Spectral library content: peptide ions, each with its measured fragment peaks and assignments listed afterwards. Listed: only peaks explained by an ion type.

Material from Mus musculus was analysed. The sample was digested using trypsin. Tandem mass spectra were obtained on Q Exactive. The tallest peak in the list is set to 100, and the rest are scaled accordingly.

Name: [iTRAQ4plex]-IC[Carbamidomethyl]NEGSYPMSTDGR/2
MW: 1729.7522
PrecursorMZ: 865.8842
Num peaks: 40
133.0430 6 Imm-C(cam)
136.0750 11 Imm-Y
145.1080 64 intact tag
158.0920 13 y1-NH3
175.1190 20 y1
201.1060 11 int(PM-CO)
215.1140 8 y2-NH3
229.1010 10 int(PM)
230.1970 12 a1
232.1400 100 y2
244.0920 4 int(NE)
258.1930 15 b1
275.0800 5 int(C[Carbamidomethyl]N)
298.1220 4 int(PMS-H2O)
316.1320 8 int(PMS)
330.1410 5 y3-NH3
347.1670 7 y3
390.2290 5 a2
404.1220 6 int(C[Carbamidomethyl]NE)
418.2230 9 b2
504.2710 5 a3
518.2210 4 y5-NH3
532.2090 5 int(PMSTD)
532.2670 14 b3
535.2460 6 y5
633.3150 5 a4
661.3110 11 b4
718.3300 9 b5
746.3170 9 y7-NH3
763.3400 23 y7
777.3680 5 a6
787.3520 10 b6-H2O
805.3650 9 b6
926.4000 6 y8
950.4180 4 b7-H2O
1053.4351 7 y10-NH3
1070.4540 17 y10
1199.4980 5 y11
1313.5480 5 y12
1473.5649 9 y13
Chance of being right: 0.99

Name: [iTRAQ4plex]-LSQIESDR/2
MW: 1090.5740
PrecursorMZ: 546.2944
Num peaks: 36
101.0710 3 Imm-Q
112.0870 5 Imm-R-NH3
145.1080 44 intact tag
158.0920 15 y1-NH3
175.1190 86 y1
216.0980 10 int(SQ)
230.1980 11 a1
243.1340 3 int(IE)
258.1930 14 b1
272.1370 2 y2-H2O
273.1190 14 y2-NH3
290.1460 4 y2
311.1710 4 int(SQI-H2O)
329.1820 7 int(SQI)
345.2250 6 b2
360.1510 8 y3-NH3
377.1780 21 y3
445.2890 7 a3
455.2740 8 b3-H2O
458.2260 3 int(SQIE)
473.2840 28 b3
489.1940 4 y4-NH3
506.2200 14 y4
537.2880 9 p-H2O++
558.3730 5 a4
586.3690 12 b4
619.3050 18 y5
715.4110 9 b5
729.3500 3 y6-H2O
730.3370 8 y6-NH3
747.3630 13 y6
816.3850 6 y7-H2O
817.3720 4 y7-NH3
834.3950 100 y7
899.4600 3 b7-H2O
917.4700 8 b7
Chance of being right: 0.99

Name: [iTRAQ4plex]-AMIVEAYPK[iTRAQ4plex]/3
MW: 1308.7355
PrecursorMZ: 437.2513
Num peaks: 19
102.0550 8 Imm-E
136.0760 100 Imm-Y
145.1080 22 intact tag
194.6370 17 y2++
216.1450 9 b1
229.1180 3 int(VE)
291.2150 70 y1
319.1930 4 a2
347.1870 44 b2
370.2570 4 y2-H2O
388.2680 92 y2
432.2760 19 a3
460.2710 64 b3
531.3470 4 a4
551.3360 3 y3
559.3400 30 b4
660.3880 3 a5
688.3830 29 b5
759.4190 4 b6
Chance of being right: 0.99

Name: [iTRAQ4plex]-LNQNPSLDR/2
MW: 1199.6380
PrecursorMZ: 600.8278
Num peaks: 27
112.0870 6 Imm-R-NH3
145.1090 62 intact tag
158.0920 12 y1-NH3
175.1190 100 y1
230.1980 15 a1
243.1080 9 int(NQ)
258.1930 21 b1
273.1190 9 y2-NH3
290.1450 6 y2
372.2360 13 b2
413.2010 9 int(PSLD)
472.3000 10 a3
500.2950 21 b3
569.3090 7 y5-H2O
570.2890 16 y5-NH3
586.3440 7 a4
587.3150 62 y5
592.3130 12 p-NH3++
597.3110 6 b4-NH3
614.3380 30 b4
684.3300 12 y6-NH3
701.3570 26 y6
812.3900 14 y7-NH3
829.4170 19 y7
925.4440 15 y8-H2O
926.4390 28 y8-NH3
943.4590 73 y8
Chance of being right: 0.99

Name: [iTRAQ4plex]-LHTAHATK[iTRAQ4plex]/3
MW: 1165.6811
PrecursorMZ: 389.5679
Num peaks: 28
110.0710 100 Imm-H
145.1090 12 intact tag
181.1080 9 int(AH-CO)
198.1300 6 b2++
209.1030 11 int(AH)
221.1030 2 int(HT-H2O)
230.1980 2 a1
239.1140 4 int(HT)
239.6480 8 b3-H2O++
248.6540 3 b3++
258.1930 3 b1
291.2150 37 y1
291.6770 2 y4-H2O++
292.1400 2 int(HTA-H2O)
300.6830 6 y4++
310.1510 4 int(HTA)
367.2580 2 a2
374.2510 4 y2-H2O
392.2620 35 y2
395.2530 8 b2
445.2900 6 y3-H2O
463.3000 32 y3
478.2890 9 b3-H2O
496.3000 3 b3
549.3250 7 b4-H2O
567.3370 4 b4
600.3590 4 y4
671.3960 2 y5
Chance of being right: 0.99

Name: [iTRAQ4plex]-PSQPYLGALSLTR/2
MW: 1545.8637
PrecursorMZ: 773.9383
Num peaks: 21
136.0760 44 Imm-Y
145.1080 62 intact tag
158.0920 24 y1-NH3
175.1190 86 y1
242.1620 12 b1
259.1400 15 y2-NH3
276.1660 12 y2
301.2000 16 a2
329.1960 27 b2
429.2580 41 a3
457.2520 57 b3
459.2590 73 y4-NH3
502.2670 13 int(QPYL)
717.4270 23 y7
764.9330 12 p-H2O++
958.5120 22 b8
993.5750 12 y9
1090.6250 100 y10
1201.6591 16 y11-NH3
1218.6880 13 y11
1305.7120 23 y12
Chance of being right: 0.99